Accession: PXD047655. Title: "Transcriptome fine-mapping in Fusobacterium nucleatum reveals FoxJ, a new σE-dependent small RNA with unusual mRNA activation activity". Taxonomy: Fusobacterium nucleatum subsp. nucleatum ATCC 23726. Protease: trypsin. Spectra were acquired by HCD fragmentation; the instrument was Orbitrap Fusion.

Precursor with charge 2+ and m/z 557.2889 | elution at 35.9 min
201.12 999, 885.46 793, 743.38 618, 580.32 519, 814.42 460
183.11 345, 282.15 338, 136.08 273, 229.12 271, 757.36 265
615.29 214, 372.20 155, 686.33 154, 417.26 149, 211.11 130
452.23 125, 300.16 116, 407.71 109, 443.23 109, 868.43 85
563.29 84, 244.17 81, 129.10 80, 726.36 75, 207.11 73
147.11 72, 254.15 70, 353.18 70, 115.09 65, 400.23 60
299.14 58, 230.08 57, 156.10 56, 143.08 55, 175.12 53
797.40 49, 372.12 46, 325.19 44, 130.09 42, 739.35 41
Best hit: EVAAYYNRK [very strong]
Formula: C50H76N14O15
Calculated monoisotopic mass: 1112.5615 Da
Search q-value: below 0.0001
From protein: Phenylalanine--tRNA ligase beta subunit (pheT, Q8RHB5)
Neutral mass: 1112.563 Da
Marked peaks: internal-AA-28 (115.09), y1-18 (129.10), y1-17 (130.09), Imm-Y (136.08), internal-AA (143.08), y1 (147.11), a2 (201.12), b2-18 (211.11), b2 (229.12), b3-18 (282.15), b3 (300.16), b4-18 (353.18), y5^2 (372.20), y3-17 (400.23), y6^2 (407.71), y3 (417.26), y7^2 (443.23), y4-17 (563.29), y4 (580.32), y5-17 (726.36), y5 (743.38), y6-17 (797.40), y6 (814.42), y7-17 (868.43), y7 (885.46)